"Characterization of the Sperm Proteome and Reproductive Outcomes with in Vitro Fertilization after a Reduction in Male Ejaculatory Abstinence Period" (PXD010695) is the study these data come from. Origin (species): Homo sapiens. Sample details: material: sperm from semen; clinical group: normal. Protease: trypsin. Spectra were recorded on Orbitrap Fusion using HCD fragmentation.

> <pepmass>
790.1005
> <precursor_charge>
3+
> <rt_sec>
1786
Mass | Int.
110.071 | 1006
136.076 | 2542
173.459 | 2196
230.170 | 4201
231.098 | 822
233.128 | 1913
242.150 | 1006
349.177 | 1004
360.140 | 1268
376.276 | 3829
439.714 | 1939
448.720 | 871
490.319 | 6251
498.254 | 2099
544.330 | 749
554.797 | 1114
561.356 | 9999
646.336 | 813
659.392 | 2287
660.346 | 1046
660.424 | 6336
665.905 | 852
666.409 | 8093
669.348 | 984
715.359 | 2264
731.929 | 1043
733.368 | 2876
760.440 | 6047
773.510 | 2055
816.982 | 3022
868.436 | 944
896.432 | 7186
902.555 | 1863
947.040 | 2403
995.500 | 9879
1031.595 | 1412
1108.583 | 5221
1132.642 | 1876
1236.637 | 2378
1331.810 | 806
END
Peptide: [TMT6plex]-GGSQSSYVLQTEELVANK[TMT6plex]
Confidence in the match: 99%
Runners-up: none
Mods: a TMT 6/10/11-plex tag on the N-terminus and a TMT 6/10/11-plex tag on K18
Molecular formula: C97[13C]8H172N24[15N]2O35
Calculated monoisotopic mass: 2367.2687 Da
Error: +4.6 ppm
Intensity explained: 66%
Order not shown by the fragments: G1-S5
What each peak is: 136.08 = immonium Y, 230.17 = tag ion, 231.10 = internal TE, 242.15 = internal LQ, 360.14 = internal TEE, 376.28 = y1, 490.32 = y2, 544.33 = y3-17, 561.36 = y3, 646.34 = b5, 660.42 = y4, 715.36 = b6-18, 733.37 = b6, 773.51 = y5, 868.44 = a7, 896.43 = b7, 902.56 = y6, 995.50 = b8, 1031.60 = y7, 1108.58 = b9, 1132.64 = y8, 1236.64 = b10